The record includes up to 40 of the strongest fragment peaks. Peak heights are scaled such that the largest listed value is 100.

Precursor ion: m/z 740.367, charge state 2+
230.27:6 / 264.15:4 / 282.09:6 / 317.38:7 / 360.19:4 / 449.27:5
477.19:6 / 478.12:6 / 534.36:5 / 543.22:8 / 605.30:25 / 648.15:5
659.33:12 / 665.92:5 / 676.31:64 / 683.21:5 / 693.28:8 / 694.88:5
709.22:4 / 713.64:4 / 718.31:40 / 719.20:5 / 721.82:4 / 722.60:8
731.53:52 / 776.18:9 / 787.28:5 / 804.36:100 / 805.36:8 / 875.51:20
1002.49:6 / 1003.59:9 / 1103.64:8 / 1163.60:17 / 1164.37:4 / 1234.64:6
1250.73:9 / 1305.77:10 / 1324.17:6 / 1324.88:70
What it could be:
  [TMT6plex]-SC[Carbamidomethyl]QAQPTTMAR	99%
Modifications: a TMT 6/10/11-plex tag on the N-terminus and carbamidomethylation on C2
Backbone bonds with an ion: 7 of 10
Protein match: Kappa-casein (CSN3, P02668)
Residues: 108-118
Organism: Bos taurus
Order not fixed by the main ion series: A4-T7
Explained peaks:
b1: 317.38
y3-NH3: 360.19
a2: 449.27
b2: 477.19
b3: 605.30
b4-NH3 or y6-NH3: 659.33
y6 or b4: 676.31
precursor-H2O++: 731.53
y7 or b5: 804.36
y8: 875.51
b7: 1002.49
y9: 1003.59
b8: 1103.64
y10: 1163.60
b9: 1234.64
b10: 1305.77

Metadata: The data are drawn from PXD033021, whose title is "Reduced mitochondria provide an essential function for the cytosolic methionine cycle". The origin of the sample is Paratrimastix pyriformis. Recorded for this sample: material: cells; tmt channels: differential centrifugation subcellular fractions (LOPIT). Proteolysis: trypsin. Acquired on Orbitrap Fusion with CID. MS2 resolution: low (0.5 m/z tolerance).